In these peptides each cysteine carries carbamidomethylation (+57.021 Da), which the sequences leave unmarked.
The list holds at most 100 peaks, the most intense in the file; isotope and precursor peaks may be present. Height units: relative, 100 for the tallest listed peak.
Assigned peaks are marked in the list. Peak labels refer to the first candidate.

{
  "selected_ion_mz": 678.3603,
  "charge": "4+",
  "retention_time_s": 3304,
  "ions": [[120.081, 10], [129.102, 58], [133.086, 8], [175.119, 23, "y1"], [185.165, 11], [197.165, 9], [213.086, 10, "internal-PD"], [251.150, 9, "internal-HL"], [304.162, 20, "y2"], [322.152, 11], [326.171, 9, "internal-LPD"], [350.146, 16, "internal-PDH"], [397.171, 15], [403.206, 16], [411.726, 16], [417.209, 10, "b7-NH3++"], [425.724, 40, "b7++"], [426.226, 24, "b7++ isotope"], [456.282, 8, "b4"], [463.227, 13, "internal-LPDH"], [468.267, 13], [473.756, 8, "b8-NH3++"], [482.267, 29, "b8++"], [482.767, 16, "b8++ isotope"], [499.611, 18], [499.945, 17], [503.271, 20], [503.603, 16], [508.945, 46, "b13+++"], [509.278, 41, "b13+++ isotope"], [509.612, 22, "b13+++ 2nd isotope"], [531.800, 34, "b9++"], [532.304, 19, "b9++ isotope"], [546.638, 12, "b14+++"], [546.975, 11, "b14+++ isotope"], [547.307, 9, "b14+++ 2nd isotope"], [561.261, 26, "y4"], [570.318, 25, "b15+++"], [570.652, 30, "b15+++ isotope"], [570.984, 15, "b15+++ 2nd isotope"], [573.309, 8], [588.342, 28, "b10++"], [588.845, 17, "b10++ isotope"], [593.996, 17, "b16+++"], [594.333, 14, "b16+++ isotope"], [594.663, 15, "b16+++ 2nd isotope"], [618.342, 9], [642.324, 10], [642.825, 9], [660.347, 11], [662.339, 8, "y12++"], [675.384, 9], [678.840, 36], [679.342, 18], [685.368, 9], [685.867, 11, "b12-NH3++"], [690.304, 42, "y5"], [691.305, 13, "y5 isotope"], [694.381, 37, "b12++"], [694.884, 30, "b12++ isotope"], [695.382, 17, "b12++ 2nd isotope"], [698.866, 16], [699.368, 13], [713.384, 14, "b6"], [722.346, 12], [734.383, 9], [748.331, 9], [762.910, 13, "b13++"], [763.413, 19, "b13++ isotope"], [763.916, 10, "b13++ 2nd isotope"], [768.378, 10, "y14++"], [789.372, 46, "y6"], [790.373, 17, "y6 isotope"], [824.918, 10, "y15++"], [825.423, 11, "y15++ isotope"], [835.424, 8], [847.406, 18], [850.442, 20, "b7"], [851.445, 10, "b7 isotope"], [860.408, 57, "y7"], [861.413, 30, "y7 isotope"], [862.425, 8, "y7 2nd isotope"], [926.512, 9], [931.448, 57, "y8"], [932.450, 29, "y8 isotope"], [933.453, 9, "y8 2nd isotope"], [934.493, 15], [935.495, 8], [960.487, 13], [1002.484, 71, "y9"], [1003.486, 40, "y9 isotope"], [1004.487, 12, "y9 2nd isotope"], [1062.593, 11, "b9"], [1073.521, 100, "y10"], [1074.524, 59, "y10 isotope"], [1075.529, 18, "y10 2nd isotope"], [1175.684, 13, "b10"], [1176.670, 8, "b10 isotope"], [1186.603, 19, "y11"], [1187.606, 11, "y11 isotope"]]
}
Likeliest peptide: KLVDEQHLVLPDHLAAAAVEQEER
Confidence: near certain
Elemental formula: C118H192N34O39
Share of listed intensity explained: 76%
Cleavages seen: 17 of 23
Protein match: Probable copper-exporting P-type ATPase V (ctpV, P9WPS3)
Location: 545-568
Species: Mycobacterium tuberculosis
Measured neutral mass: 2709.412 Da
Residues the ladder does not order: K1-D4, E5-Q6, P11-D12, Q21-E22

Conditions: The sample was prepared from Mycobacterium tuberculosis TBR27. Recorded for this sample: material: inner membrane domain fraction; medium: Middlebrook 7H9 with OADC. Cleaved with trypsin. Instrument for these spectra: Q Exactive.